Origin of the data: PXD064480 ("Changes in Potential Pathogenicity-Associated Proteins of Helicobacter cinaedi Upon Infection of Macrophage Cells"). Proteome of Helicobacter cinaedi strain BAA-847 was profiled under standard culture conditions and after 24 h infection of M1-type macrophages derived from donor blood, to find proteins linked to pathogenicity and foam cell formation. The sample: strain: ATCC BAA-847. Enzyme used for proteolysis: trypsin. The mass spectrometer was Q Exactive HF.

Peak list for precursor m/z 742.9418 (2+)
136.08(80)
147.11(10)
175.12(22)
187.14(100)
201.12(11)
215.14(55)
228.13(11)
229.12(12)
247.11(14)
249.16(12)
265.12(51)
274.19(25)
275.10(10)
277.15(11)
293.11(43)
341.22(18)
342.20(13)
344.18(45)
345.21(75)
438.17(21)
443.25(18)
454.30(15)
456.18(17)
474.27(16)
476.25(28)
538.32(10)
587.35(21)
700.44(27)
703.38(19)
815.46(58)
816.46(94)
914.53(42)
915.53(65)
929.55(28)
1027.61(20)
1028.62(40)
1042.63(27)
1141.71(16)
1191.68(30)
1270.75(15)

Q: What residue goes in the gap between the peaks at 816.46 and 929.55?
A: The separation is 113.09, consistent with leucine or isoleucine (L/I) at residue mass 113.08.

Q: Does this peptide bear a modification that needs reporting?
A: Modifications to report: none.

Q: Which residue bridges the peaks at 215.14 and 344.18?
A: Delta = 129.04; match: glutamate (E) (residue mass 129.04).

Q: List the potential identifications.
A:
1. TLEVLLINLMPTK: high

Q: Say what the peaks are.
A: 147.11 (y1), 345.21 (y3), 476.25 (y4), 703.38 (y6), 816.46 (y7), 929.55 (y8), 1042.63 (y9), 1141.71 (y10), 1270.75 (y11), 215.14 (b2), 344.18 (b3), 443.25 (b4), 538.32 (b5-H2O), 187.14 (a2), 201.12 (int EV-CO), 228.13 (int IN), 229.12 (int EV), 341.22 (int LIN), 342.20 (int LEV), 454.30 (int LLIN)
Probably co-isolated: EYYLVDILAEVR, charge 2, m/z 741.90; its peaks: 175.12 (y1), 274.19 (y2), 293.11 (b2), 456.18 (b3), 474.27 (y4), 587.35 (y5), 815.46 (y7), 914.53 (y8), 1027.61 (y9)